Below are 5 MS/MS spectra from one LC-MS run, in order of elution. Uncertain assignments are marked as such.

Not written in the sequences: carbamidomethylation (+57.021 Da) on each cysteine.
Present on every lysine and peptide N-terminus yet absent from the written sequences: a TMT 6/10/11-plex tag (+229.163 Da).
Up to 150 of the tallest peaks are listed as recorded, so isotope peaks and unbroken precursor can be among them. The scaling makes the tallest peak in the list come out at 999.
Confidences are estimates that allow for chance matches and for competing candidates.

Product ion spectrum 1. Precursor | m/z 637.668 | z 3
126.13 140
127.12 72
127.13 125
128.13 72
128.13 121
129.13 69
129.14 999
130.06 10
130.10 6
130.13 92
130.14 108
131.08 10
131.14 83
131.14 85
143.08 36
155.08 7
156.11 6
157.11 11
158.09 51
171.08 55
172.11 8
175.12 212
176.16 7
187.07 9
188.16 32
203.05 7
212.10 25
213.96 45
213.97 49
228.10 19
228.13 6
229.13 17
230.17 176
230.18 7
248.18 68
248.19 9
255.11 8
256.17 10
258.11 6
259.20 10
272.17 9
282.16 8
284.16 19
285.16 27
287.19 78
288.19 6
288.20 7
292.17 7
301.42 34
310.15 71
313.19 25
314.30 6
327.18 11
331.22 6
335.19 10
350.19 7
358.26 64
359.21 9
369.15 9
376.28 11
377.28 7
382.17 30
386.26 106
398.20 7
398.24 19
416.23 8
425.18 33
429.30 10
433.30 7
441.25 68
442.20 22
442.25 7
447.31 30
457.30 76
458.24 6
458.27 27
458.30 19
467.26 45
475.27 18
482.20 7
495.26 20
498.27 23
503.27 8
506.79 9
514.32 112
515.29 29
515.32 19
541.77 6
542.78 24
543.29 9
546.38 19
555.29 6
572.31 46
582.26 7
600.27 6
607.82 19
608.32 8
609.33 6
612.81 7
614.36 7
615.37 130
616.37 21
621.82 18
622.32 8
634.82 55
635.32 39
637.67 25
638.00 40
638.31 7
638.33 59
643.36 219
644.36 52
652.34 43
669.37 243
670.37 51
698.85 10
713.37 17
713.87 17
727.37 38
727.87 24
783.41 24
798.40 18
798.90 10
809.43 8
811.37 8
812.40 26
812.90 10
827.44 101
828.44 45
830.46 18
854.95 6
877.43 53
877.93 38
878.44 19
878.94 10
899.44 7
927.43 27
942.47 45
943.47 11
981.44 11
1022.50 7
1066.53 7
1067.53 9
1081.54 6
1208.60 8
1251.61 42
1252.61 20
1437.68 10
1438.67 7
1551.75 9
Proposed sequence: GVAGEP[Oxidation]GRDGTPGGP[Oxidation]GIR, probability 0.70; else none of these, probability 0.30
Peak identities: 129.14 -> reporter ion; 669.37 -> y7; 643.36 -> b5; 175.12 -> y1; 230.17 -> tag ion; 126.13 -> reporter ion; 615.37 -> a5; 127.13 -> reporter ion; 128.13 -> reporter ion; 514.32 -> b4; 130.14 -> reporter ion; 386.26 -> b2; 827.44 -> y9; 130.13 -> reporter ion; 131.14 -> reporter ion; 131.14 -> reporter ion; 287.19 -> b1; 457.30 -> b3; 128.13 -> reporter ion; 127.12 -> reporter ion; 129.13 -> reporter ion; 441.25 -> y4-NH3; 358.26 -> a2; 638.33 -> parent(3+) iso2; 171.08 -> internal-P[Oxidation]G; 634.82 -> y13(2+); 644.36 -> b5 iso1; 158.09 -> y1-NH3; 670.37 -> y7 iso1; 572.31 -> y6; 942.47 -> y10; 828.44 -> y9 iso1; 652.34 -> y7-NH3; 1251.61 -> y13-NH3; 638.00 -> parent(3+) iso1; 635.32 -> y13(2+) iso1; 727.37 -> b14(2+); 143.08 -> internal-P[Oxidation]G-CO; 382.17 -> internal-PGGP[Oxidation]G; 515.29 -> y5; 458.27 -> y4; 812.40 -> b16(2+); 212.10 -> internal-PGG; 637.67 -> parent(3+); 727.87 -> b14(2+) iso1; 542.78 -> b9(2+); 498.27 -> y5-NH3; 442.20 -> internal-P[Oxidation]GRD; 616.37 -> a5 iso1; 1252.61 -> y13-NH3 iso1; 495.26 -> internal-PGGP[Oxidation]GI; 228.10 -> internal-GGP[Oxidation]; 458.30 -> b3 iso1; 515.32 -> b4 iso1; 284.16 -> internal-P[Oxidation]GI; 621.82 -> b11(2+); 327.18 -> internal-P[Oxidation]GR; 157.11 -> y1-H2O; 943.47 -> y10 iso1; 1437.68 -> y15-NH3; 812.90 -> b16(2+) iso1; 335.19 -> y7(2+); 429.30 -> a3; 698.85 -> b13(2+); 259.20 -> a1; 187.07 -> internal-GE; 1067.53 -> b9-NH3; 543.29 -> b9(2+) iso1; 809.43 -> y9-H2O; 622.32 -> b11(2+) iso1; 1438.67 -> y15-NH3 iso1; 288.20 -> y2; 155.08 -> internal-PG; 612.81 -> b11-H2O(2+); 442.25 -> y4-NH3 iso1; 228.13 -> internal-VAG; 258.11 -> internal-AGE; 1081.54 -> y11-NH3; 555.29 -> y6-NH3; 600.27 -> internal-P[Oxidation]GRDGT; 288.19 -> b1 iso1

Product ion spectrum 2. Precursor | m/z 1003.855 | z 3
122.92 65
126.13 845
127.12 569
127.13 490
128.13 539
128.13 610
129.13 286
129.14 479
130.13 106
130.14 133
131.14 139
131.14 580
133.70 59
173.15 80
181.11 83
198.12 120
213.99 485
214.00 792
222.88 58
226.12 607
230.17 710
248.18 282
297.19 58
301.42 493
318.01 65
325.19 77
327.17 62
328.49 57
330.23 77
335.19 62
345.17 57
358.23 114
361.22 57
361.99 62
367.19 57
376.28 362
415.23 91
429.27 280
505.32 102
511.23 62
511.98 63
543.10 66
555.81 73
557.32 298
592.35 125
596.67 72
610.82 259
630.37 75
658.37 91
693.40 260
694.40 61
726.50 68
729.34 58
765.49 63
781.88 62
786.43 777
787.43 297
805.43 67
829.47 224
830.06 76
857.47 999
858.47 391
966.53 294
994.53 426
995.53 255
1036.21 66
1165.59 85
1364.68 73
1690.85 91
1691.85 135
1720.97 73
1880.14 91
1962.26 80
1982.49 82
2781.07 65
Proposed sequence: QAQTQAHPQVPTQAQSQEQTSEK at M+1, probability 0.90; else QAQTQAHPQ[Deamidated]VPTQAQSQEQTSEK, probability 0.05
Deamidation and a 13C precursor both add about 1 Da.
Peak identities for the leading candidate: 857.47 -> b6; 126.13 -> reporter ion; 786.43 -> b5; 230.17 -> tag ion; 128.13 -> reporter ion; 131.14 -> reporter ion; 127.12 -> reporter ion; 128.13 -> reporter ion; 127.13 -> reporter ion; 129.14 -> reporter ion; 994.53 -> b7; 858.47 -> b6 iso1; 376.28 -> y1; 557.32 -> b3; 787.43 -> b5 iso1; 966.53 -> a7; 129.13 -> reporter ion; 429.27 -> b2; 693.40 -> y4; 995.53 -> b7 iso1; 829.47 -> a6; 131.14 -> reporter ion; 1691.85 -> y13 iso1; 130.14 -> reporter ion; 592.35 -> y3; 358.23 -> b1; 130.13 -> reporter ion; 505.32 -> y2; 1690.85 -> y13; 658.37 -> b4; 1165.59 -> y8; 330.23 -> a1; 325.19 -> internal-PQV; 630.37 -> a4; 1364.68 -> y10; 327.17 -> internal-PTQ; 694.40 -> y4 iso1

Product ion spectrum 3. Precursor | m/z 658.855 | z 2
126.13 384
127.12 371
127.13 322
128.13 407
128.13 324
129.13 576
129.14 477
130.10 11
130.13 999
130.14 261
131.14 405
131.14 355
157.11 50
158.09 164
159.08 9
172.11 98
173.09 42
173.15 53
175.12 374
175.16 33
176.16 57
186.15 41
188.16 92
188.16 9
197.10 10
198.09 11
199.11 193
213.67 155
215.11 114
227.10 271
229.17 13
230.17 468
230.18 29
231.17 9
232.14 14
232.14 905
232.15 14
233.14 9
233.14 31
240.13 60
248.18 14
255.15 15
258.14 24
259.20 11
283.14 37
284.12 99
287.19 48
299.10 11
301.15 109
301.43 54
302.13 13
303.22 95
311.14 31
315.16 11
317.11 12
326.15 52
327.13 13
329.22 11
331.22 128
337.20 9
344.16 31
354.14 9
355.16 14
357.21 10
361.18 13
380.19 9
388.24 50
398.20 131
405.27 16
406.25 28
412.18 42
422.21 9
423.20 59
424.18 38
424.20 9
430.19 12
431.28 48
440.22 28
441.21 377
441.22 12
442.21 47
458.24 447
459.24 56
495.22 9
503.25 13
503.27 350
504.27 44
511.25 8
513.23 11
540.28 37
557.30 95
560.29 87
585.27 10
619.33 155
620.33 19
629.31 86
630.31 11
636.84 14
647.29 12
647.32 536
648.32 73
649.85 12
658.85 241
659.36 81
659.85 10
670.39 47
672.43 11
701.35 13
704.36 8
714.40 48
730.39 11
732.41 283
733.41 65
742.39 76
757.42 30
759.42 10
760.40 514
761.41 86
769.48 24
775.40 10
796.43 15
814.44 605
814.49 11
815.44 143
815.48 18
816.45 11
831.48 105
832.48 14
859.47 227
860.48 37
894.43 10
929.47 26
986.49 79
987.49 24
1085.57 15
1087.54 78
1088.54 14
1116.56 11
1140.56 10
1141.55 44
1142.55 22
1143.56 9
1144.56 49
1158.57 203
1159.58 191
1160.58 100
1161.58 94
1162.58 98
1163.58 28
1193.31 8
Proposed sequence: TGN[Deamidated]GSLVPEGR, probability 0.99
Peak identities: 130.13 -> reporter ion; 232.14 -> y2; 814.44 -> y8; 129.13 -> reporter ion; 647.32 -> b5; 760.40 -> b6; 129.14 -> reporter ion; 230.17 -> tag ion; 458.24 -> y4; 128.13 -> reporter ion; 131.14 -> reporter ion; 126.13 -> reporter ion; 441.21 -> y4-NH3; 175.12 -> y1; 127.12 -> reporter ion; 131.14 -> reporter ion; 503.27 -> b3; 128.13 -> reporter ion; 127.13 -> reporter ion; 732.41 -> a6; 227.10 -> internal-PE; 130.14 -> reporter ion; 658.85 -> parent(2+); 859.47 -> b7; 199.11 -> internal-PE-CO; 158.09 -> y1-NH3; 619.33 -> a5; 815.44 -> y8 iso1; 331.22 -> b1; 215.11 -> y2-NH3; 831.48 -> a7; 284.12 -> internal-PEG; 557.30 -> y5; 303.22 -> a1; 560.29 -> b4; 761.41 -> b6 iso1; 629.31 -> b5-H2O; 659.36 -> parent(2+) iso1; 986.49 -> y10; 742.39 -> b6-H2O; 648.32 -> b5 iso1; 733.41 -> a6 iso1; 240.13 -> internal-GSL-H2O; 459.24 -> y4 iso1; 157.11 -> y1-H2O; 388.24 -> b2; 670.39 -> y6; 442.21 -> y4-NH3 iso1; 504.27 -> b3 iso1; 540.28 -> y5-NH3; 860.48 -> b7 iso1; 344.16 -> y3-NH3; 233.14 -> y2 iso1; 757.42 -> y7; 440.22 -> y4-H2O; 929.47 -> y9; 987.49 -> y10 iso1; 258.14 -> internal-GSL; 620.33 -> a5 iso1; 796.43 -> y8-H2O; 1085.57 -> b9; 832.48 -> a7 iso1; 361.18 -> y3; 649.85 -> parent-H2O(2+); 441.22 -> y4-H2O iso1; 317.11 -> internal-GN[Deamidated]GS; 816.45 -> y8 iso2; 630.31 -> b5-H2O iso1; 659.85 -> parent(2+) iso2; 357.21 -> internal-GSLV; 231.17 -> tag ion iso1

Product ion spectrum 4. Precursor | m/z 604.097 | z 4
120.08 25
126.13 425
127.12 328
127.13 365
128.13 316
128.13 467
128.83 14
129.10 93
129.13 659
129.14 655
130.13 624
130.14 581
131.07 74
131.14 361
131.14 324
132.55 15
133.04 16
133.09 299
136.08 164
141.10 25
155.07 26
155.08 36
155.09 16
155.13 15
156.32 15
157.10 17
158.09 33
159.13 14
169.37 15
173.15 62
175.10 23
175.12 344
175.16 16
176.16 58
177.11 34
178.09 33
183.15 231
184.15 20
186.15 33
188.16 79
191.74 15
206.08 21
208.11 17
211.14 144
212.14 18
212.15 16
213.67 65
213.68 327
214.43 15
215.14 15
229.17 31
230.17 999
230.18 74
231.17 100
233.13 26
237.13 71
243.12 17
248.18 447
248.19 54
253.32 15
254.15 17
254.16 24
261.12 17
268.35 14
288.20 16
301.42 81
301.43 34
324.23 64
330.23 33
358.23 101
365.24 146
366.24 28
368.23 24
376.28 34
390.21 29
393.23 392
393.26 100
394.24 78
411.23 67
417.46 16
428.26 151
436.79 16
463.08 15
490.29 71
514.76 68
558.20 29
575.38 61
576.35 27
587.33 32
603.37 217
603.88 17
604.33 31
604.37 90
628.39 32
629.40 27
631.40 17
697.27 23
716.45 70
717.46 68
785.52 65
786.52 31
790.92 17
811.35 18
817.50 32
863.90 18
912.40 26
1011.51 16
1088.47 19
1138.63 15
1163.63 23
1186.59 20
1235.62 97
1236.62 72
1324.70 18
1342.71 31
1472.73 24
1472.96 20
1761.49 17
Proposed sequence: YPIITPRPACGGDKPGVR at M+1, probability 0.90
Peak identities: 230.17 -> tag ion; 129.13 -> reporter ion; 129.14 -> reporter ion; 130.13 -> reporter ion; 130.14 -> reporter ion; 128.13 -> reporter ion; 126.13 -> reporter ion; 393.23 -> b1; 127.13 -> reporter ion; 131.14 -> reporter ion; 175.12 -> y1; 127.12 -> reporter ion; 131.14 -> reporter ion; 128.13 -> reporter ion; 136.08 -> imm. Y; 428.26 -> y4; 365.24 -> a1; 393.26 -> y5(2+); 231.17 -> tag ion iso1; 394.24 -> b1 iso1; 490.29 -> b2; 716.45 -> b4; 717.46 -> b4 iso1; 411.23 -> y4-NH3; 785.52 -> y5; 324.23 -> internal-PII; 575.38 -> a3; 158.09 -> y1-NH3; 817.50 -> b5; 786.52 -> y5 iso1; 1342.71 -> y11; 558.20 -> internal-PACGGD; 366.24 -> a1 iso1; 1324.70 -> y11-H2O; 254.15 -> internal-PGV; 133.04 -> imm. C(cam)

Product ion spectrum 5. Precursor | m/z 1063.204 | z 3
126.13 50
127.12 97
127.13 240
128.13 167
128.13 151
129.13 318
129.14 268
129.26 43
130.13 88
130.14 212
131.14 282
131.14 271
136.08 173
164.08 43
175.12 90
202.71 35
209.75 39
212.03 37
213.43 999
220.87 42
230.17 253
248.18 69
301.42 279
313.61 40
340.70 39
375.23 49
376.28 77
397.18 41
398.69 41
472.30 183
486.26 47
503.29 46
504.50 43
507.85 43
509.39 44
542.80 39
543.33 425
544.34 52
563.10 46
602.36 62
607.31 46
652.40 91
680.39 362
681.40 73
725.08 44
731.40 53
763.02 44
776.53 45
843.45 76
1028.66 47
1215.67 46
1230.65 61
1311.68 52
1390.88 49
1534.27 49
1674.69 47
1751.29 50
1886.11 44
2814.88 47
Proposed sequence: ELAHYQQNQEADTSLQLQEEVQSLR at M+1, probability 0.85; else none of these, probability 0.15
Peak identities: 543.33 -> b3; 680.39 -> b4; 129.13 -> reporter ion; 131.14 -> reporter ion; 131.14 -> reporter ion; 129.14 -> reporter ion; 230.17 -> tag ion; 127.13 -> reporter ion; 130.14 -> reporter ion; 472.30 -> b2; 136.08 -> imm. Y; 128.13 -> reporter ion; 128.13 -> reporter ion; 127.12 -> reporter ion; 652.40 -> a4; 175.12 -> y1; 130.13 -> reporter ion; 843.45 -> b5; 681.40 -> b4 iso1; 602.36 -> y5; 731.40 -> y6; 544.34 -> b3 iso1; 126.13 -> reporter ion; 375.23 -> y3; 486.26 -> b6(2+); 607.31 -> b8(2+); 503.29 -> y4; 340.70 -> b4(2+)

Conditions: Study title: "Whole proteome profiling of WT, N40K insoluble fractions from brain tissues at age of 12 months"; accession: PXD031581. The sample analysed here came from Mus musculus. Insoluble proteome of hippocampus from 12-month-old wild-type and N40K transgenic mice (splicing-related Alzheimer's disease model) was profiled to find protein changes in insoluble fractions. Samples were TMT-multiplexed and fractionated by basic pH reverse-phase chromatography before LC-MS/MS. Conditions of this sample: run type: fraction series; material: hippocampus; time: 12 months of age; extract: RIPA-insoluble fraction (8 M urea, 2% SDS); tmt mix: wild type and N40K transgenic; fraction: 25. Peptides were generated by digestion with trypsin. Fragmentation was carried out by HCD, with Q Exactive HF as the instrument.